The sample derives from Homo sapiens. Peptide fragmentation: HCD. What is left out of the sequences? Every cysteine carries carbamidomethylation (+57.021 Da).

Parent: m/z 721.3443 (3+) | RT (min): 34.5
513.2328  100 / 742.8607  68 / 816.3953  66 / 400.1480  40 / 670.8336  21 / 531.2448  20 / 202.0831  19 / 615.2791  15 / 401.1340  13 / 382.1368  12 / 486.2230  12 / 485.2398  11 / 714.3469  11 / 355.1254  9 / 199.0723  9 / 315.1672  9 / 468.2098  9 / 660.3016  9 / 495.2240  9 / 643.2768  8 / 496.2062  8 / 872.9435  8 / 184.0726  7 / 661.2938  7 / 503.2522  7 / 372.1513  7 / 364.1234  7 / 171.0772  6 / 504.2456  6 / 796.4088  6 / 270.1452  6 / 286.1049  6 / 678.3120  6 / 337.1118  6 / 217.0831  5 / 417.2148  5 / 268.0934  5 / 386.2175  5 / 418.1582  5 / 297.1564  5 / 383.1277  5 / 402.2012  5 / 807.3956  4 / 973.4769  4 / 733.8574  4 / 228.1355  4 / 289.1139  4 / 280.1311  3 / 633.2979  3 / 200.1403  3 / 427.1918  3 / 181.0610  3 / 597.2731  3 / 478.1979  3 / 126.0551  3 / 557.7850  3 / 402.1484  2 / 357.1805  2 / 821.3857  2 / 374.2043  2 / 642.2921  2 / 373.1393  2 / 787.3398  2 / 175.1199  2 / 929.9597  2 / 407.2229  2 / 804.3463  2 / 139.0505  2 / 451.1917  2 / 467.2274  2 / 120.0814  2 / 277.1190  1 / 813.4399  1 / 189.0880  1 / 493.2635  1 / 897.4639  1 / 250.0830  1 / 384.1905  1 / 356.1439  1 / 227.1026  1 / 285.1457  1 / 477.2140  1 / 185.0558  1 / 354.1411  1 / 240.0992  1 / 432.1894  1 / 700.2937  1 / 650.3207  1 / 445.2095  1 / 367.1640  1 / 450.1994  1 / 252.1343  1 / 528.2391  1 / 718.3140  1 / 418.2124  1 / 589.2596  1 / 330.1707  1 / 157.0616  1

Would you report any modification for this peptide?
Modifications to report: none.

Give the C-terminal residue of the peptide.
Arginine, i.e. R.

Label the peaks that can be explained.
175.1199 [y1], 386.2175 [y3], 813.4399 [y7], 407.2229 [y7^2], 493.2635 [y9^2], 557.7850 [y10^2], 670.8336 [y12^2], 714.3469 [y13^2], 742.8607 [y14^2], 816.3953 [y15^2], 872.9435 [y16^2], 929.9597 [y17^2], 973.4769 [y18^2], 217.0831 [b2], 418.1582 [b4], 531.2448 [b5], 678.3120 [b6], 796.4088 [y7-17], 897.4639 [y8-17], 733.8574 [y14-18^2], 807.3956 [y15-18^2], 199.0723 [b2-18], 286.1049 [b3-18], 400.1480 [b4-18], 401.1340 [b4-17], 513.2328 [b5-18], 660.3016 [b6-18], 718.3140 [b7-17], 189.0880 [a2], 650.3207 [a6], 184.0726 [int SN-18], 200.1403 [int NL-28], 202.0831 [int SN], 227.1026 [int PE], 228.1355 [int NL], 252.1343 [int ATP-18], 270.1452 [int ATP], 289.1139 [int SSN], 297.1564 [int SNL-18], 315.1672 [int SNL], 356.1439 [int PEE], 357.1805 [int ATPS], 402.2012 [int SSNL], 120.0814 [imm. F]

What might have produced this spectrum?
ESSNLFGSPEEATPSSRPNR
Confidence: secure